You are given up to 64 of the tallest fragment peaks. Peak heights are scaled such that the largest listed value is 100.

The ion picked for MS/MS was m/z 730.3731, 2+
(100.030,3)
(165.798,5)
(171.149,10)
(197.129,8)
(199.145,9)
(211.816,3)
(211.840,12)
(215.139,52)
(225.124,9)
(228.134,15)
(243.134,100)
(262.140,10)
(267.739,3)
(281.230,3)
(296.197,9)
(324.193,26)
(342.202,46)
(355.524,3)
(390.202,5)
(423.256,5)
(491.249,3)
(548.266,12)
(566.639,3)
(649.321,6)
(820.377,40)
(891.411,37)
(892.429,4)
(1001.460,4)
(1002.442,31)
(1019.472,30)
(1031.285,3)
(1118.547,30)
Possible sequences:
- ELVVQAGNTGTQDK (99%)
PTMs: none; Monoisotopic mass: 1458.7314 Da; Precursor error: +0.1 ppm; Matched intensity: 89%; Backbone bonds with an ion: 10 of 13; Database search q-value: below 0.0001; Species: Bacillus subtilis; Order taken from the database: E1-L2, G7-N8, D13-K14
Fragment annotation:
ion	m/z
int VV-CO	171.149
int VV	199.145
a2	215.139
b2-H2O	225.124
int VQ	228.134
b2	243.134
y2	262.140
b3-H2O	324.193
b3	342.202
y3	390.202
b4-H2O	423.256
y4	491.249
y5	548.266
y6	649.321
y8	820.377
y9	891.411
y10-H2O	1001.460
y10-NH3	1002.442
y10	1019.472
y11	1118.547

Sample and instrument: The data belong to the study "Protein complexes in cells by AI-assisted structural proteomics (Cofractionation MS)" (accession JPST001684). Sample: Bacillus subtilis subsp. subtilis str. 168. Sample conditions: strain: 168. The protein sample was treated with trypsin for digestion. These spectra were measured on Q Exactive.